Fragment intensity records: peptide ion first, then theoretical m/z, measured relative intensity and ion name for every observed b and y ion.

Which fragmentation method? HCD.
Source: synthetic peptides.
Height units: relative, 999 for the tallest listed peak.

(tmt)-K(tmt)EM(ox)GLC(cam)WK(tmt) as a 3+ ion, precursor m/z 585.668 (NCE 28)
294.218 200 b1++
358.739 699 b2++
361.696 140 y3++
376.276 589 y1
432.257 440 b3++
460.767 220 b4++
517.309 999 b5++
562.355 679 y2
587.428 80 b1
597.325 769 b6++
690.364 150 b7++
722.386 579 y3
892.491 200 y5
1039.527 100 y6

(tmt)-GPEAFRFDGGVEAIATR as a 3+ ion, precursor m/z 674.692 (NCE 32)
175.119 227 y1
287.192 91 b1
347.204 45 y3
444.250 182 b6++
513.287 227 b3
531.325 227 y5
575.298 999 b8++
584.324 227 b4
632.320 45 b10++
660.367 272 y6
681.854 91 b11++
731.393 91 b5
746.375 318 b12++
755.394 227 y14++
781.894 318 b13++
816.457 45 y8
838.436 182 b14++
868.442 91 y16++
873.479 454 y9
873.954 136 b15++
924.478 91 b16++
988.506 91 y10
1135.574 91 y11

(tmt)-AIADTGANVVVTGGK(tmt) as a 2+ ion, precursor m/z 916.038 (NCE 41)
301.207 999 b1
376.276 160 y1
414.291 500 b2
433.297 150 y2
485.328 220 b3
490.319 300 y3
591.366 350 y4
600.355 579 b4
690.435 200 y5
701.403 100 b5
758.425 160 b6
789.503 100 y6
829.462 140 b7
888.572 30 y7
943.505 290 b8
1002.615 20 y8
1042.573 110 b9
1130.673 20 y10
1141.641 60 b10
1231.721 20 y11
1240.710 10 b11

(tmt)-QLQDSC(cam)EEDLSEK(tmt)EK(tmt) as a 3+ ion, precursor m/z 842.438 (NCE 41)
358.229 999 b1
376.276 559 y1
431.792 150 y3++
471.313 440 b2
496.313 60 y4++
505.318 230 y2
539.829 120 y5++
596.371 320 y6++
599.371 320 b3
653.885 80 y7++
714.398 609 b4
718.406 40 y8++
782.927 20 y9++
801.430 170 b5
862.576 110 y3
862.943 30 y10++
906.458 90 y11++
961.461 60 b6
991.619 60 y4
1078.651 130 y5
1084.543 80 y14++
1090.504 90 b7
1191.735 50 y6
1219.546 50 b8
1306.762 30 y7
1334.573 210 b9
1435.804 30 y8
1447.657 40 b10

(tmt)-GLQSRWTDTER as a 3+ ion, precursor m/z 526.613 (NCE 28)
175.119 384 y1
386.237 154 b5++
405.209 461 y3
587.314 999 b8++
637.838 77 b9++
702.359 384 b10++
807.363 77 y6

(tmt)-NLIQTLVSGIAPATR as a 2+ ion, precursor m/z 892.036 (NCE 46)
175.119 280 y1
276.167 40 y2
343.203 110 y7++
344.213 999 b1
347.204 10 y3
444.257 180 y4
457.297 569 b2
515.294 80 y5
570.381 300 b3
628.378 20 y6
685.399 60 y7
698.440 200 b4
772.431 80 y8
799.488 160 b5
871.500 50 y9
912.572 70 b6
984.584 50 y10
1011.640 30 b7
1085.631 60 y11
1098.672 10 b8
1155.693 10 b9
1213.690 60 y12
1326.774 30 y13
1439.858 10 y14

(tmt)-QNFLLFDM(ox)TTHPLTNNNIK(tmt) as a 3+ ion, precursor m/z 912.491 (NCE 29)
120.081 48 immonium F
358.229 83 b1
376.276 262 y1
472.272 48 b2
489.360 83 y2
571.840 226 y8++
603.403 83 y3
619.340 119 b3
640.370 131 y9++
690.893 24 y10++
717.446 71 y4
732.424 226 b4
797.400 95 b11++
814.935 71 y12++
831.489 143 y5
845.508 321 b5
932.536 238 y6
992.577 155 b6
1045.620 119 y7
1107.604 285 b7
1142.673 999 y8
1254.639 48 b8
1279.732 48 y9
1355.687 48 b9
1456.734 71 b10
1593.793 24 b11

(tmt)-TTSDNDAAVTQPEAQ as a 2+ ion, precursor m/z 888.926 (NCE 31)
147.076 90 y1
218.114 260 y2
331.218 20 b1
347.156 20 y3
432.266 30 b2
444.209 999 y4
519.298 20 b3
572.267 20 y5
634.325 90 b4
673.315 10 y6
748.367 20 b5
863.394 150 b6
934.432 130 b7
1005.469 300 b8
1104.537 230 b9
1205.585 90 b10
1333.643 170 b11

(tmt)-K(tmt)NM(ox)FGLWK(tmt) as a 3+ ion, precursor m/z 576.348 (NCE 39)
281.681 20 y2++
294.218 230 b1++
351.239 500 b2++
376.276 819 y1
424.757 190 b3++
498.291 90 b4++
526.802 230 b5++
562.355 999 y2
583.344 130 b6++
587.428 130 b1
675.439 220 y3
701.471 70 b2
732.461 529 y4
879.529 220 y5

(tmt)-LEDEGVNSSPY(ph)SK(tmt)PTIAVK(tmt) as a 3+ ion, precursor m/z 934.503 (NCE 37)
343.254 310 b1
376.276 739 y1
472.297 270 b2
475.344 330 y2
546.381 509 y3
587.324 799 b3
607.915 140 y7++
651.431 170 y8++
659.465 130 y4
716.366 280 b4
760.513 110 y5
773.388 260 b5
821.473 609 y10++
857.566 999 y6
864.989 130 y11++
872.456 330 b6
908.505 559 y12++
965.526 120 y13++
972.971 280 b13++
986.499 260 b7
1043.571 90 y15++
1073.531 170 b8
1108.092 60 y16++
1160.563 220 b9
1164.082 60 b17++
1165.606 60 y17++

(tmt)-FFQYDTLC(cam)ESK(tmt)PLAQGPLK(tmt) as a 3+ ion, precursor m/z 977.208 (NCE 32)
376.276 529 y1
377.239 450 b1
489.360 20 y2
524.307 260 b2
526.837 130 y8++
586.413 350 y3
643.434 719 y4
652.366 310 b3
705.466 180 y9++
748.982 250 y10++
771.493 300 y5
813.503 90 y11++
815.429 130 b4
842.530 360 y6
893.518 120 y12++
930.456 649 b5
939.479 889 b11++
988.005 50 b12++
1000.584 410 y14++
1031.504 190 b6
1044.547 240 b13++
1052.667 999 y8
1058.098 150 y15++
1080.066 200 b14++
1139.630 140 y16++
1144.095 240 b15++
1144.588 480 b7
1172.606 90 b16++
1203.659 100 y17++
1277.193 100 y18++
1277.674 410 b18++
1304.618 60 b8
1433.661 110 b9
1520.693 60 b10
1877.951 30 b11

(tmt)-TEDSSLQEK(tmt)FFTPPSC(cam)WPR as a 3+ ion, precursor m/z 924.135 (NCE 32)
175.119 153 y1
272.172 153 y2
331.218 69 b1
450.213 83 y7++
460.260 194 b2
575.287 569 b3
738.901 472 b9++
749.352 153 b5
812.435 444 b10++
826.434 264 y11++
862.436 111 b6
885.969 527 b11++
899.419 846 y7
936.493 999 b12++
954.985 97 y13++
990.494 97 b7
1000.467 236 y8
1098.559 361 y16++
1119.537 97 b8
1147.535 194 y9
1294.604 139 y10
1298.643 83 b18++

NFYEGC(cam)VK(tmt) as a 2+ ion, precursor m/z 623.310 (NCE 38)
262.119 430 b2
376.276 939 y1
425.182 370 b3
475.344 470 y2
635.375 210 y3
692.396 999 y4
821.439 529 y5
984.502 300 y6